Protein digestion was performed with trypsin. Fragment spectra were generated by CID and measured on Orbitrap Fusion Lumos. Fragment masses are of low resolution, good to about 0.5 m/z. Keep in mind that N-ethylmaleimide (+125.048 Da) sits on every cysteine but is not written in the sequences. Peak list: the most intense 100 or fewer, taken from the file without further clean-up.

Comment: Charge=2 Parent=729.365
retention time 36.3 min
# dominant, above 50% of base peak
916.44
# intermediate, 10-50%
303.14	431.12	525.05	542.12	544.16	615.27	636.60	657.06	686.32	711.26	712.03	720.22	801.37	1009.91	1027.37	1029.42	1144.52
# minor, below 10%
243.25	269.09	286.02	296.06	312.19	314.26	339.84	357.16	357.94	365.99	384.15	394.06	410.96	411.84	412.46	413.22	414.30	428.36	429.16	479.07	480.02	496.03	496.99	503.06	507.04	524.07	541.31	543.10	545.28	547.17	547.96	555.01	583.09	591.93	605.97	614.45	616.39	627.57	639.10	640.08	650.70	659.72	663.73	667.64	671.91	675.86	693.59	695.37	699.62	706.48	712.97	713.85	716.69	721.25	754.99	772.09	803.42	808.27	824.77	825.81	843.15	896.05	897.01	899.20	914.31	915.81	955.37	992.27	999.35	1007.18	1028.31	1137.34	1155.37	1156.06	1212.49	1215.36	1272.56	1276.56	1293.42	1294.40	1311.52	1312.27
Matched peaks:
- 303.14: y3
- 431.12: y4
- 544.16: y5
- 615.27: y6
- 686.32: y7
- 801.37: y8
- 916.44: y9
- 1029.42: y10
- 1144.52: y11
- 1272.56: y13
- 636.60: y13 2+
- 429.16: b5
- 542.12: b6
- 657.06: b7
- 843.15: b9
- 914.31: b10
- 1027.37: b11
- 1155.37: b12
- 1212.49: b13
- 1311.52: b14
- 413.22: y4-H2O
- 296.06: b4-H2O
- 410.96: b5-H2O
- 524.07: b6-H2O
- 525.05: b6-NH3
- 639.10: b7-H2O
- 640.08: b7-NH3
- 1137.34: b12-H2O
- 1293.42: b14-H2O
- 1294.40: b14-NH3
- 720.22: parent-H2O 2+
- 543.10: b6 isotope
- 545.28: y5 isotope
- 616.39: y6 isotope
- 1028.31: b11 isotope
ID: ANGADIDDAAIQGVK
Confidence in the match: 0.99
Formula: C60H100N18O24
Residues whose order the peaks leave open: A1-N2, G3-A4